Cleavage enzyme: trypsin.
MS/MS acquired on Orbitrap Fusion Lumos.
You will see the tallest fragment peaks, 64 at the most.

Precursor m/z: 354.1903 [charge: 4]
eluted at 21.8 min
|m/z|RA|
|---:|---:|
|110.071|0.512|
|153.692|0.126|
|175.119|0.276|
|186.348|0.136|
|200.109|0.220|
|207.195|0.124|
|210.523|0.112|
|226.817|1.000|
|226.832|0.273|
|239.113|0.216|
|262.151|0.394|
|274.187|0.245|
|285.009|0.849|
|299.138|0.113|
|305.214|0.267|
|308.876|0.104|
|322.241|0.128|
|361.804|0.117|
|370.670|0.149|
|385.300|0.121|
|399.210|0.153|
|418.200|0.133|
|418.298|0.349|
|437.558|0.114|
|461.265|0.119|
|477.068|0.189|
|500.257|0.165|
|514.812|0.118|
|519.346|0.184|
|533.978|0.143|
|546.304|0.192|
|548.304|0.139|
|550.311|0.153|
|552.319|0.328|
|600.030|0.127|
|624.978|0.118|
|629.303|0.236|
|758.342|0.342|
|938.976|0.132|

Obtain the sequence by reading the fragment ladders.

In neutral form, the 4+ precursor at m/z 354.1903 has a mass of 1412.732 Da.

For the y series, read from the C-terminus and start from water plus a proton (19.018):
y1 175.119: +156.101 = R
y2 262.151: +87.032 = S
y3 399.210: +137.059 = H
y4 500.257: +101.047 = T
y5 629.303: +129.046 = E
y6 758.342: +129.039 = E
Intact peptide (MH+) less the final y ion: 655.40 = a stretch of undetermined residues

b-ion series, N-terminus onward, starting at 1.007 (a proton):
b1 418.298: +417.291 = L/I with the terminal +304.21
b2 519.346: +101.048 = T

The complement of y 758.342 lies 137.06 from b 519.346: H

matched_peptide = [+304.2071]-ITHEETHSR; calculated_mass = 1412.733 Da. Note that the steps do not separate L from I.

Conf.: confident
Peak annotations: 110.071 (Imm-H), 175.119 (y1), 200.109 (y3 2+), 262.151 (y2), 299.138 (y7 3+), 305.214 (cleaved tag), 370.670 (y6-H2O 2+), 399.210 (y3), 418.298 (b1), 500.257 (y4), 519.346 (b2), 629.303 (y5), 758.342 (y6)